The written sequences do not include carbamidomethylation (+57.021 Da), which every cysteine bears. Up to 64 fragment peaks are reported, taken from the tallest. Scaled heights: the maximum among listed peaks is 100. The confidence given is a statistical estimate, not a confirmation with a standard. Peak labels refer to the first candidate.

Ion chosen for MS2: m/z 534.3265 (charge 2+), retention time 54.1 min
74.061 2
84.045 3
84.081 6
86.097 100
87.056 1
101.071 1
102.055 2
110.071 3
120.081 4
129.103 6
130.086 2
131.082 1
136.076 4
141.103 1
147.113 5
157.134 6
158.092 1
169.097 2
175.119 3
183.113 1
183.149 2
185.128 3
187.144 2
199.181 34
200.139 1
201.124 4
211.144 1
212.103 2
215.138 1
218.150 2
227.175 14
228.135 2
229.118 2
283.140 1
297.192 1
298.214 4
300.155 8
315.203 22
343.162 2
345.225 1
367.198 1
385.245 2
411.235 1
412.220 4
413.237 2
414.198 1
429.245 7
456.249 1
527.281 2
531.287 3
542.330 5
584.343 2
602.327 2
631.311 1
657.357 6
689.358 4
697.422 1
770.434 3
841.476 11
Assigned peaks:
  147.11 y1
  218.15 y2
  315.20 y3
  429.25 y4
  542.33 y5
  657.36 y6
  770.43 y7
  841.48 y8
  227.18 b2
  298.21 b3
  129.10 y1-H2O
  130.09 y1-NH3
  200.14 y2-H2O
  201.12 y2-NH3
  297.19 y3-H2O
  411.24 y4-H2O
  412.22 y4-NH3
  199.18 a2
  141.10 internal PA-CO
  157.13 internal IA-CO
  169.10 internal PA
  185.13 internal IA
  212.10 internal NP
  228.14 internal IN
  229.12 internal ID
  283.14 internal NPA
  300.16 internal AID
  343.16 internal DIN
  413.24 internal IAID
  456.25 internal IDIN
  84.08 immonium K-NH3
  86.10 immonium L/I
  87.06 immonium N
Rank 1: IIAIDINPAK
Confidence: firm, 99%
Modified residues: none
Precursor error: -0.2 ppm
Order not fixed by the main ion series: none

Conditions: The peptides come from proteins digested with trypsin. Instrument: Q Exactive, HCD.